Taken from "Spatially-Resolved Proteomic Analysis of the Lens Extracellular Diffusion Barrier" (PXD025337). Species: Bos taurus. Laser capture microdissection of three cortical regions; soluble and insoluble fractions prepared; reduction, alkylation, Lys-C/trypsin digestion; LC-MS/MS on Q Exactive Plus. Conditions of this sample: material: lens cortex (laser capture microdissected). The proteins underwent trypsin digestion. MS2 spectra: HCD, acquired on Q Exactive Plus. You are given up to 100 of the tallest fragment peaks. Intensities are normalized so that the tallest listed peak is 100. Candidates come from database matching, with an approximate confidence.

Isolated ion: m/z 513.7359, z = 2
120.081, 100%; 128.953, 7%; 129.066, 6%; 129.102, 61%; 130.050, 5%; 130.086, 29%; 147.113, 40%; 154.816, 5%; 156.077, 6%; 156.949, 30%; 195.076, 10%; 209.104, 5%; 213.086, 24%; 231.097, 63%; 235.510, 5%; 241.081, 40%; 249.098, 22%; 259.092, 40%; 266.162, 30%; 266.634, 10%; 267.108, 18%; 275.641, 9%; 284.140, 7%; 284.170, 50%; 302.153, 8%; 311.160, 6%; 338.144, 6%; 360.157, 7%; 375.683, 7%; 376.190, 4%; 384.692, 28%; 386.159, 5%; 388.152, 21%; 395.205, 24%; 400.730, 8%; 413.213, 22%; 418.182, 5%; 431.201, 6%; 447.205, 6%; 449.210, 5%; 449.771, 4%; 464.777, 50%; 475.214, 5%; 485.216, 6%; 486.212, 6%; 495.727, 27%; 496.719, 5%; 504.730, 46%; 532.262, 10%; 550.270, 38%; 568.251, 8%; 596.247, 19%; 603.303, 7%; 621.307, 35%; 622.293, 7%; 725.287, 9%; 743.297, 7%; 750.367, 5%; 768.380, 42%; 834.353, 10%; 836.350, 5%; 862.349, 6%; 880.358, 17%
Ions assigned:
* 147.113 = y1
* 284.170 = y2
* 413.213 = y3
* 550.270 = y4
* 275.641 = y4++
* 621.307 = y5
* 311.160 = y5++
* 768.380 = y6
* 384.692 = y6++
* 449.210 = y7++
* 259.092 = b2
* 743.297 = b6
* 880.358 = b7
* 129.102 = y1-H2O
* 130.086 = y1-NH3
* 266.162 = y2-H2O
* 395.205 = y3-H2O
* 532.262 = y4-H2O
* 266.634 = y4-H2O++
* 603.303 = y5-H2O
* 302.153 = y5-H2O++
* 750.367 = y6-H2O
* 375.683 = y6-H2O++
* 241.081 = b2-H2O
* 388.152 = b3-H2O
* 596.247 = b5-H2O
* 725.287 = b6-H2O
* 862.349 = b7-H2O
* 231.097 = a2
* 504.730 = precursor-H2O++
* 209.104 = AH internal
* 249.098 = HE-H2O internal
* 267.108 = HE internal
* 338.144 = AHE internal
* 485.216 = EFAH internal
* 120.081 = F immonium
Likeliest peptide: EEFAHEHK
Estimated confidence: 0.99
Mods: none
Theoretical neutral mass: 1025.4567 Da
Explained intensity: 76%
Backbone bonds with an ion: 7 of 7
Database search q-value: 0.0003
Protein: Malic enzyme (ME1, B8Y898)
Residues: 352-359
Taxon: Bos taurus
Order not fixed by the main ion series: none